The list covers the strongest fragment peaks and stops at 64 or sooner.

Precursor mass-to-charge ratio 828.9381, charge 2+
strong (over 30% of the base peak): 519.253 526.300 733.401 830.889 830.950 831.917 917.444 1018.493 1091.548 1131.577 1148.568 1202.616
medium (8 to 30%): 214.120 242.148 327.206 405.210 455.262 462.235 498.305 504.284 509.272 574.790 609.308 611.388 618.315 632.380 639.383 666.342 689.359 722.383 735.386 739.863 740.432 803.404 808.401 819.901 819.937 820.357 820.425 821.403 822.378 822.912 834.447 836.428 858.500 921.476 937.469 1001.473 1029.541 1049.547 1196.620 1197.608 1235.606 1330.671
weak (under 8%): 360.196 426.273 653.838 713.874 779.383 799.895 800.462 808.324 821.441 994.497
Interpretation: NVLQALTNNAVNETR (prob. 0.99)
PTMs: none; Molecular formula: C68H117N23O25; Theoretical neutral mass: 1655.8591 Da; Precursor mass error: +1.5 ppm; Share of listed intensity explained: 47%; Bonds covered: 11 of 14; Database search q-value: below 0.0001; Residues whose order the peaks leave open: N1-V2, E13-R15
Annotation:
y3 405.210
y4 519.253
y5 618.315
y6 689.359
y7 803.404
y8 917.444
y9 1018.493
y10 1131.577
y11 1202.616
y12 1330.671
y13^2 722.383
b2 214.120
b3 327.206
b4 455.262
b5 526.300
b6 639.383
b7 740.432
y9-NH3 1001.473
y13-NH3^2 713.874
b5-NH3 509.272
a5 498.305
a6 611.388
precursor-H2O^2 819.937
precursor-NH3^2 820.425
int. LQ 242.148
int. LQAL 426.273

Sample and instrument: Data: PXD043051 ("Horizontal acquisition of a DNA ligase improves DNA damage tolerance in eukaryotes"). Biological source: Adineta vaga. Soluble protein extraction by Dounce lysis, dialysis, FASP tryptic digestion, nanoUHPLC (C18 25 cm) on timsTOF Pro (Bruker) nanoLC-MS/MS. Conditions of this sample: material: whole animal soluble protein extract. The protease used was trypsin. The mass spectrometer used for acquisition was timsTOF Pro.